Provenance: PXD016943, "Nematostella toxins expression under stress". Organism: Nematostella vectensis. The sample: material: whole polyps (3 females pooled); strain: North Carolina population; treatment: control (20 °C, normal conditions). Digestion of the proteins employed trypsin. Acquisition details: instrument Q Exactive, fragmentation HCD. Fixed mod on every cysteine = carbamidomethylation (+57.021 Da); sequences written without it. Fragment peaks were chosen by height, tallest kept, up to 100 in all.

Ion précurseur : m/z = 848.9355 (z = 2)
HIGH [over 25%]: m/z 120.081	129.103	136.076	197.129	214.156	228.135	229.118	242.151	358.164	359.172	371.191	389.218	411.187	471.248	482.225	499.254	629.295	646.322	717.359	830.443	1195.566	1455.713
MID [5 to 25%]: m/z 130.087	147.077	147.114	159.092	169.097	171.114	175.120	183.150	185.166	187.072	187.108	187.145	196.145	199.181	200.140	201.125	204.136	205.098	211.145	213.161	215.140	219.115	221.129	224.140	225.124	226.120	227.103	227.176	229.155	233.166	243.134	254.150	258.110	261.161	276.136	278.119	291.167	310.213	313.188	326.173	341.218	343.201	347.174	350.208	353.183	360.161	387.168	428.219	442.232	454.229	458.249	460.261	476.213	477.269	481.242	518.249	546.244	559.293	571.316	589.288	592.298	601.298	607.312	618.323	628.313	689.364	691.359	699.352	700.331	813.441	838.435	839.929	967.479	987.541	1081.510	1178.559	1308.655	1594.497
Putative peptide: QLFINNEFVDSVSGK - 99%
Modified residues: none
Monoisotopic mass: 1695.8468 Da
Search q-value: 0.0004
Organism: Nematostella vectensis
Termini: one end was not made by the enzyme
Peak assignments:
mz,ion
120.081,F immonium
129.103,y1-H2O
130.087,y1-NH3
147.114,y1
187.108,y2-NH3
204.136,y2
214.156,a2
224.140,b2-H2O
225.124,b2-NH3
242.151,b2
291.167,y3
389.218,b3
477.269,y5
589.288,y11-H2O^2
592.298,y6
646.322,y12-NH3^2
691.359,y7
838.435,y8
839.929,precursor-H2O^2
967.479,y9
1081.510,y10
1195.566,y11
1308.655,y12
1455.713,y13